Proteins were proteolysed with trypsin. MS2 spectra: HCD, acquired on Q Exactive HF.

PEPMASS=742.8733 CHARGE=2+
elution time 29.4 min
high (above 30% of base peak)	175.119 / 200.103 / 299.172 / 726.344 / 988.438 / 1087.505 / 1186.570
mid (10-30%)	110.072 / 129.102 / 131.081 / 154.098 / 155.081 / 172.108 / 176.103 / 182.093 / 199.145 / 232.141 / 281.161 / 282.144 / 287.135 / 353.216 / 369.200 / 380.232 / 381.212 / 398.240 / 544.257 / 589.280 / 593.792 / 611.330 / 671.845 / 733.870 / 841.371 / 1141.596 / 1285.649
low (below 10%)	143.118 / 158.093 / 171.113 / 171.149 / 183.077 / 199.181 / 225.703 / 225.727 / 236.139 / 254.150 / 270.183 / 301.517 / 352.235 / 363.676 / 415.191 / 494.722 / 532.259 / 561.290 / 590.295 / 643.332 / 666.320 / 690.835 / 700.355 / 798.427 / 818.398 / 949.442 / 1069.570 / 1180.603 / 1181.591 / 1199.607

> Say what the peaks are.
175.119 = y1 | 232.141 = y2 | 369.200 = y3 | 532.259 = y4 | 589.280 = y5 | 726.344 = y6 | 363.676 = y6(2+) | 841.371 = y7 | 988.438 = y8 | 494.722 = y8(2+) | 1087.505 = y9 | 544.257 = y9(2+) | 1186.570 = y10 | 593.792 = y10(2+) | 1285.649 = y11 | 643.332 = y11(2+) | 200.103 = b2 | 299.172 = b3 | 398.240 = b4 | 158.093 = y1-NH3 | 182.093 = b2-H2O | 183.077 = b2-NH3 | 281.161 = b3-H2O | 282.144 = b3-NH3 | 380.232 = b4-H2O | 381.212 = b4-NH3 | 172.108 = a2 | 733.870 = precursor-H2O(2+) | 143.118 = int(AV-CO) | 171.113 = int(AV) | 171.149 = int(VV-CO) | 199.145 = int(VV) | 270.183 = int(AVV) | 110.072 = imm(H)

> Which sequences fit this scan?
QAVVVFDHGYHGR (0.99)

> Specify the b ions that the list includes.
b2, b3 and b4.

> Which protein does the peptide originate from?
(S)-3-amino-2-methylpropionate transaminase (gabT, A0ABY6ICI4), residues 144 to 156.

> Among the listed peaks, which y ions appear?
y1, y2, y3, y4, y5, y6, y7, y8, y9, y10 and y11.